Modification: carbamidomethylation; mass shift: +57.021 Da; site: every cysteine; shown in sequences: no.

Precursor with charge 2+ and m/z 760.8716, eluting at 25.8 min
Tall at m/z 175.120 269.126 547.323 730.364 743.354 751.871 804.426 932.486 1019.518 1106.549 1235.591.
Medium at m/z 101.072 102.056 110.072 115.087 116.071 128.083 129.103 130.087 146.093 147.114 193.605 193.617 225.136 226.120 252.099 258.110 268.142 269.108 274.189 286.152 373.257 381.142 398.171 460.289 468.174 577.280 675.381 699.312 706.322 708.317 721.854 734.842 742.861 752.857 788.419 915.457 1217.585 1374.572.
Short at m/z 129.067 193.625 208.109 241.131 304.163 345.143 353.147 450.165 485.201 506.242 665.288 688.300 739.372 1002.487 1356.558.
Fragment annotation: {"y1 +R": 175.120, "y2 +V": 274.189, "y3 +V": 373.257, "y4 +S": 460.289, "y5 +S": 547.323, "y6 +Q": 675.381, "y7 +E": 804.426, "y8 +Q": 932.486, "y9 +S": 1019.518, "y10 +S": 1106.549, "y11 +E": 1235.591, "b2 +QR(cit)": 286.152, "y8-NH3": 915.457, "y9-NH3": 1002.487, "y11-H2O": 1217.585, "b2-H2O": 268.142, "b2-NH3": 269.126, "b3-NH3": 398.171, "b4-NH3": 485.201, "b6-H2O": 699.312, "a1": 101.072, "precursor-H2O++": 751.871, "int. QE": 258.110, "int. SQE": 345.143, "E immonium": 102.056}
Best match: QR(cit)ESSQEQSSVVR 95%
Modified residues: citrullination on R2
Molecular formula: C59H101N21O26
Calculated monoisotopic mass: 1519.7227 Da
Error: +3.9 ppm
Protein match: Kallikrein-6 (KLK6, Q92876)
Species: Homo sapiens
Order not fixed by the main ion series: Q1-R2

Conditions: Material from Homo sapiens was analysed. Sample conditions: material: saliva; clinical group: healthy. Proteins were subjected to digestion with trypsin. Fragmentation type: HCD.